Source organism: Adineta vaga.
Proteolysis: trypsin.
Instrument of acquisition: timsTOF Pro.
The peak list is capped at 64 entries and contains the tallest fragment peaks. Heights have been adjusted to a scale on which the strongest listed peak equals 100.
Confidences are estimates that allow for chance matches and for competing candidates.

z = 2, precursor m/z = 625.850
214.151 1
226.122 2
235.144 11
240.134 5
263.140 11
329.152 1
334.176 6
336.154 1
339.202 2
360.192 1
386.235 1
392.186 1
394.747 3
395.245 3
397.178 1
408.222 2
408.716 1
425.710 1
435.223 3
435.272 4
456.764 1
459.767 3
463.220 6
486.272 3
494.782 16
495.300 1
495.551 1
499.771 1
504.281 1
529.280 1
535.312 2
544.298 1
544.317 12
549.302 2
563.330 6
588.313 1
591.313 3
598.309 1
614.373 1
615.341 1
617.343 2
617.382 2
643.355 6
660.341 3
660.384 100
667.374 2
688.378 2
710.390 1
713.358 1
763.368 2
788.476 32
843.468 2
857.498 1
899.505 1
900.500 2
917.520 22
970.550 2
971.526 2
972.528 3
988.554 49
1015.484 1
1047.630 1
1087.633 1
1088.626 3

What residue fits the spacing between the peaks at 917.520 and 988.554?
The gap amounts to 71.034; the matching residue is alanine (A) at residue mass 71.037.

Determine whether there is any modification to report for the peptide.
Modifications to report: none.

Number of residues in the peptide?
10 amino acid residues.

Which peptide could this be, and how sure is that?
YVAEKPQIFR
Certainty: secure

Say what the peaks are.
a2 (235.14) | b2 (263.14) | b3 (334.18) | internal PQI (339.20) | y6^2 (394.75) | y6^2 13C (395.25) | b7^2 (408.72) | a4 (435.22) | y3 (435.27) | b4 (463.22) | y8-NH3^2 (486.27) | y8^2 (494.78) | y9-H2O^2 (535.31) | y9^2 (544.32) | y4 (563.33) | b5 (591.31) | p-NH3^2 (617.34) | y5-NH3 (643.36) | y5 (660.38) | y6 (788.48) | y7-H2O (899.51) | y7-NH3 (900.50) | y7 (917.52) | y8-H2O (970.55) | y8-NH3 (971.53) | y8 (988.55) | y9 (1087.63)

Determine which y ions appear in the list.
y3, y4, y5, y6, y7, y8 and y9.